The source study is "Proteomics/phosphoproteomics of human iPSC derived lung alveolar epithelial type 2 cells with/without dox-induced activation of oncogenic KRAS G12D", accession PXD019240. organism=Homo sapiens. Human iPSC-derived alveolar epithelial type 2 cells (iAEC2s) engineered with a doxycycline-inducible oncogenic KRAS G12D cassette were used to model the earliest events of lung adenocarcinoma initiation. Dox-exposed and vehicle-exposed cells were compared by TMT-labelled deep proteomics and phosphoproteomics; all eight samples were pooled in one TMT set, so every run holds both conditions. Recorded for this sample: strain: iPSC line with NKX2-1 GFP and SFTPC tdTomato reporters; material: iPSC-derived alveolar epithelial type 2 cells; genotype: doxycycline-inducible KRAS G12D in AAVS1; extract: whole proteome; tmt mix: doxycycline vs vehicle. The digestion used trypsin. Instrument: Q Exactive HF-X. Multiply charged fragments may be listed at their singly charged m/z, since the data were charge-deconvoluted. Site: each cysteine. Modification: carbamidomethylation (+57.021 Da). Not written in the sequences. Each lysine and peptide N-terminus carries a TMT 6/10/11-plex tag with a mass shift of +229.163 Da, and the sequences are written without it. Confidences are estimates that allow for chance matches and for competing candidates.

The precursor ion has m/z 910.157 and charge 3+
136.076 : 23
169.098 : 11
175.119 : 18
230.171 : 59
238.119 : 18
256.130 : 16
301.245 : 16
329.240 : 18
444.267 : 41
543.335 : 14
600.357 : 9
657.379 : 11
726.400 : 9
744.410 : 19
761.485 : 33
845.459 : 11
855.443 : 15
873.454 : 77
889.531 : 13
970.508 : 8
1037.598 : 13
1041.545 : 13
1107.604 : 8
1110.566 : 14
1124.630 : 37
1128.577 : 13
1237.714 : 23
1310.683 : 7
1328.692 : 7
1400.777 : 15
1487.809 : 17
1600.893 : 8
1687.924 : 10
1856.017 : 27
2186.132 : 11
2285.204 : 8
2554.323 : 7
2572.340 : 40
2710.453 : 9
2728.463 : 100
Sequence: VDVGGSEPASLSYLSFEGATKR [99%]
Modifications: only the fixed ones
Monoisotopic mass: 2727.4485 Da
Intensity explained: 92%
Cleavages seen: 17 of 21
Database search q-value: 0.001
Protein match: Exosome complex component RRP40 (EXOSC3, Q9NQT5)
Location: 131-152
Observed mass: 2727.449 Da
Annotation: precursor at 2728.463; b7 at 873.454; cleaved tag at 230.171; b2 at 444.267; y8 at 1124.630; y5 at 761.485; y15 at 1856.017; y9 at 1237.714; imm Y at 136.076; b6 at 744.410; internal-PAS-H2O at 238.119; b1 at 329.240; y1 at 175.119; y11 at 1487.809; a1 at 301.245; internal-PAS at 256.130; b7-H2O at 855.443; y10 at 1400.777; b10-H2O at 1110.566; b3 at 543.335; y7 at 1037.598; b9 at 1041.545; b10 at 1128.577; a7 at 845.459; y19 at 2186.132; internal-PA at 169.098; b5 at 657.379; y13 at 1687.924; b6-H2O at 726.400; b4 at 600.357; y20 at 2285.204; b8 at 970.508; y12 at 1600.893; y8-NH3 at 1107.604; b12-H2O at 1310.683; b12 at 1328.692